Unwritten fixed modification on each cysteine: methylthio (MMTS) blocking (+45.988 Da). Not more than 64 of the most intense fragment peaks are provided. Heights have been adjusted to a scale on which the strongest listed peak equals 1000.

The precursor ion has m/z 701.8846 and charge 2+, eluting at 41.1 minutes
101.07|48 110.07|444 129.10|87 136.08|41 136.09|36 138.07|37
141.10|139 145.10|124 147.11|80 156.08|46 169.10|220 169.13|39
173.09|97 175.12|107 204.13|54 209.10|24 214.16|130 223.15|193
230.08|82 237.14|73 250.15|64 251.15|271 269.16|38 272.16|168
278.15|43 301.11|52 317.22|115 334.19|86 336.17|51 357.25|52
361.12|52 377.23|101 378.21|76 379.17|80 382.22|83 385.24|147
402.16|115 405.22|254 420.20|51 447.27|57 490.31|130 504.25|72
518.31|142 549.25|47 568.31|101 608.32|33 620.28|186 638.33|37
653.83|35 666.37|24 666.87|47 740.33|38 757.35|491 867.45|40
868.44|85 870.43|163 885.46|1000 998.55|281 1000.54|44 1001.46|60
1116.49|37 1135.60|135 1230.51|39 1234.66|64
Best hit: APVHLPQRPEMK (very high, 99%)
Theoretical neutral mass: 1401.7551 Da | Mass error: -0.3 ppm | Intensity explained: 58% | Bond coverage: 8 of 11 | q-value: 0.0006 | Protein: Bromodomain-containing protein 4 (BRD4, O60885) | Position in protein: 1142-1153
Explained peaks: 101.07 immonium Q; 110.07 immonium H; 129.10 y1-H2O; 141.10 a2; 147.11 y1; 169.10 b2; 223.15 int HL-CO; 237.14 int VH; 250.15 b3-H2O; 251.15 int HL; 278.15 y2; 334.19 int PVH; 377.23 a4; 382.22 int PQR; 405.22 b4; 447.27 int PVHL; 490.31 a5; 504.25 y4; 518.31 b5; 568.31 y9++; 608.32 int PQRPE; 666.37 y11++; 867.45 y7-H2O; 868.44 y7-NH3; 885.46 y7; 998.55 y8; 1135.60 y9

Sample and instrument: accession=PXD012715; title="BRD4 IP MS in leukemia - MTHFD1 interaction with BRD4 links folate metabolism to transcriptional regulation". Organism of origin: Homo sapiens. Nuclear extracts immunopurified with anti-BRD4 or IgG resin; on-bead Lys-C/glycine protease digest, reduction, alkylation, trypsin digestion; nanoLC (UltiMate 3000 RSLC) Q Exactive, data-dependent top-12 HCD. Conditions of this sample: material: nuclear extract of leukemia cells; extract: BRD4 immunopurification, on-bead digest. Digestion: trypsin. Acquisition: HCD on Q Exactive.